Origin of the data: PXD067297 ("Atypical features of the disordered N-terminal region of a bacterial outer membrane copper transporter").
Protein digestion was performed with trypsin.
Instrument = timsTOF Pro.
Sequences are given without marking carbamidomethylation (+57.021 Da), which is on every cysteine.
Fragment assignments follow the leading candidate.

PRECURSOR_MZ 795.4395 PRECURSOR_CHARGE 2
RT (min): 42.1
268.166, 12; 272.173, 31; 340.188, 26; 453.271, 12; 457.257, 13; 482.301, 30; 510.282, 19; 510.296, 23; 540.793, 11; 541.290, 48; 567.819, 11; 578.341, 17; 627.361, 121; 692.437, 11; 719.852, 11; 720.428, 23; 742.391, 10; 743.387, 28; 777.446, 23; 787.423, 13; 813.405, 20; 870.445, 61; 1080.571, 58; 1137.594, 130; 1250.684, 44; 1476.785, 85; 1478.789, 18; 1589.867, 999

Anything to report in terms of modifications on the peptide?
Affirmative: deamidation on N10.

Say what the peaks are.
268.166 = int. LGP, 272.173 = y2, 340.188 = b3, 453.271 = b4, 457.257 = y4, 482.301 = a5, 510.296 = b5, 540.793 = y11 2+, 627.361 = y6, 692.437 = a7, 720.428 = b7, 742.391 = y7, 777.446 = b8, 870.445 = y9, 1080.571 = y11, 1137.594 = y12, 1250.684 = y13, 1476.785 = y15, 1589.867 = precursor

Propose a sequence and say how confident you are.
- LPELGPIGAN[Deamidated]GLANPR: firm

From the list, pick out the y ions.
y2, y4, y6, y7, y9, y11, y12, y13 and y15.

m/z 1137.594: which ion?
Identity of m/z 1137.594: y12 - the last 12 residues (GPIGANGLANPR), charge 1+.

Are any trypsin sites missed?
The peptide contains none.